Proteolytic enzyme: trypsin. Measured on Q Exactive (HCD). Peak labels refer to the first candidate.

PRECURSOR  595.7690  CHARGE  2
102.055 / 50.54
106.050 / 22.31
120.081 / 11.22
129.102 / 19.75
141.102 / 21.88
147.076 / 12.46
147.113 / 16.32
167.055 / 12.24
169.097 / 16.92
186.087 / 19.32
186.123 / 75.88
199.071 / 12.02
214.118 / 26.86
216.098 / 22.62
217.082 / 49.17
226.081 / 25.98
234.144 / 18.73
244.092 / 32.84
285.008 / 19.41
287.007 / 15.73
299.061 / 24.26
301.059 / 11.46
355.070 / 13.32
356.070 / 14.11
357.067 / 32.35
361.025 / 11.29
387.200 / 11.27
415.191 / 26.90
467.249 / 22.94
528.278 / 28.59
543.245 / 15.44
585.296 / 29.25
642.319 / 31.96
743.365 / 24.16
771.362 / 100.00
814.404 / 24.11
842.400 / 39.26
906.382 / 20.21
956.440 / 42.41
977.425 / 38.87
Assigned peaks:
mz,ion
106.05,y1 +S
415.19,b3 +REE
528.28,b4 +L
585.30,b5 +G
642.32,b6 +G
771.36,b7 +E
842.40,b8 +A
956.44,b9 +N
543.25,b10++ +E
217.08,y2-H2O
387.20,a3
743.37,a7
814.40,a8
226.08,internal GGE-H2O
244.09,internal GGE
102.06,imm(E)
Assignment: REELGGEANES
Estimated confidence: 0.99
Mods: none; Formula: C46H75N15O22; Calculated monoisotopic mass: 1189.5211 Da; Precursor mass error: +2.0 ppm; Intensity explained: 52%; Cleavages seen: 8 of 10; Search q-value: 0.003; Precursor neutral mass: 1189.523 Da; Order not shown by the fragments: R1-E3